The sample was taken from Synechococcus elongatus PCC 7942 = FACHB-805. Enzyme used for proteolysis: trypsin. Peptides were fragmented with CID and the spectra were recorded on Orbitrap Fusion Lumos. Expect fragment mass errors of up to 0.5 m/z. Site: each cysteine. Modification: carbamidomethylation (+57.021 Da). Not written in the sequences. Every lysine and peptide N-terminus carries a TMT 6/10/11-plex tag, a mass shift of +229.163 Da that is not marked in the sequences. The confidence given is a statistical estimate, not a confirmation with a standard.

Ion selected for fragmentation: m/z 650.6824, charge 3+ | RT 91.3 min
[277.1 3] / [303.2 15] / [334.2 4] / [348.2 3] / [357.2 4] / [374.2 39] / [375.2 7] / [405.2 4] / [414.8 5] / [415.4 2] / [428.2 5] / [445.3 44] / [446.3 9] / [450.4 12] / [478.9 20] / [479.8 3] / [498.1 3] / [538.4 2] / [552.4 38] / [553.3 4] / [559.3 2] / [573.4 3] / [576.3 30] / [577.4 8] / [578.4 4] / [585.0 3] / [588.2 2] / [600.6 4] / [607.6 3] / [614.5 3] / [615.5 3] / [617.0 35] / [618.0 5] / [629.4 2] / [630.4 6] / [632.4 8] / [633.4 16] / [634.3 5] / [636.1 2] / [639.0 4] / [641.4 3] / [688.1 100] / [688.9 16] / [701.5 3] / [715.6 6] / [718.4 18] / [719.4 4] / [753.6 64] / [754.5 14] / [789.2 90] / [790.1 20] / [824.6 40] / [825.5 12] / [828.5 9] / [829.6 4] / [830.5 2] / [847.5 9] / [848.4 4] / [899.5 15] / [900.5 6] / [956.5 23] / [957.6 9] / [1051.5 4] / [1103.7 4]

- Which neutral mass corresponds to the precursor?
  The value is 1949.025 Da, the product of (m/z − 1.00728) and 3.

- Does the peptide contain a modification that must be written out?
  The answer is no.

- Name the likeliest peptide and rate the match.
  GLTVDLAGFEAAMAAQR [0.99]

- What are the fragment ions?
  b12 2+ 688.1, b14 2+ 789.2, b13 2+ 753.6, y4 445.3, b15 2+ 824.6, y3 374.2, b9 2+ 552.4, b10 2+ 617.0, y5 576.3, b8 956.5, b8 2+ 478.9, y7 718.4, y2 303.2, b7 899.5, b7 2+ 450.4, b8 isotope 957.6, b6 828.5, y8 847.5, y4 isotope 446.3, y5 isotope 577.4, y3 isotope 375.2, b7 isotope 900.5, y6-NH3 630.4, b5 715.6, y4-NH3 428.2, b6 isotope 829.6, y7 isotope 719.4, y10 1051.5, y8 isotope 848.4, y3-NH3 357.2, b9 1103.7, y5-NH3 559.3

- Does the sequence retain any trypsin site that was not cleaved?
  It has none.